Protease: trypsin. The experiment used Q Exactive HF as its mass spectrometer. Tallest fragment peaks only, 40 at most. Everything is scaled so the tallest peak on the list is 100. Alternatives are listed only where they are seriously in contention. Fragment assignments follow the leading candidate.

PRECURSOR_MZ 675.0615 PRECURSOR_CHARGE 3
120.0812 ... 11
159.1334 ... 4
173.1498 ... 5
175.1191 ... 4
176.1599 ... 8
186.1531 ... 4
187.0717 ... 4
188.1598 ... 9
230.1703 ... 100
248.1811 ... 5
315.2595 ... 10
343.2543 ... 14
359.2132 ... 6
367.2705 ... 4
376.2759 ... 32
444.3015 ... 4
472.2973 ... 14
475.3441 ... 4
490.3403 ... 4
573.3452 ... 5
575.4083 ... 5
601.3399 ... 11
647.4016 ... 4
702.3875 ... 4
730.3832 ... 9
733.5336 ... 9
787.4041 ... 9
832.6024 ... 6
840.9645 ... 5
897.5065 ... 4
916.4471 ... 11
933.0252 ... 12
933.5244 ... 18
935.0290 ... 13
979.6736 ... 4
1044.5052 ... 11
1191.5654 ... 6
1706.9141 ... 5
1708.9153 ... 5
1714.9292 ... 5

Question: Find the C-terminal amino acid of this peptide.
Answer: Lysine (K)

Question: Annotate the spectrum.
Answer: 120.0812 immonium F; 187.0717 internal-EG; 230.1703 cleaved tag; 315.2595 a1; 343.2543 b1; 367.2705 y2^2+; 376.2759 y1; 444.3015 a2; 472.2973 b2; 490.3403 y4^2+; 573.3452 a3; 601.3399 b3; 647.4016 y7^2+; 702.3875 a4; 730.3832 b4; 733.5336 y2; 787.4041 b5; 832.6024 y3; 840.9645 y10^2+; 916.4471 b6; 979.6736 y4; 1044.5052 b7; 1191.5654 b8

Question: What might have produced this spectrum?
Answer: (+229.16)-LEEEGEQFVK(+229.16)K(+229.16) - firm

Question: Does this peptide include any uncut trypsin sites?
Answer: 1 (after K10).

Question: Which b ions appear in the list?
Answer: b1, b2, b3, b4, b5, b6, b7 and b8.

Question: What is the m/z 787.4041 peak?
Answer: m/z 787.4041 is assigned as b5, that is, the first 5 residues (LEEEG), charge 1+.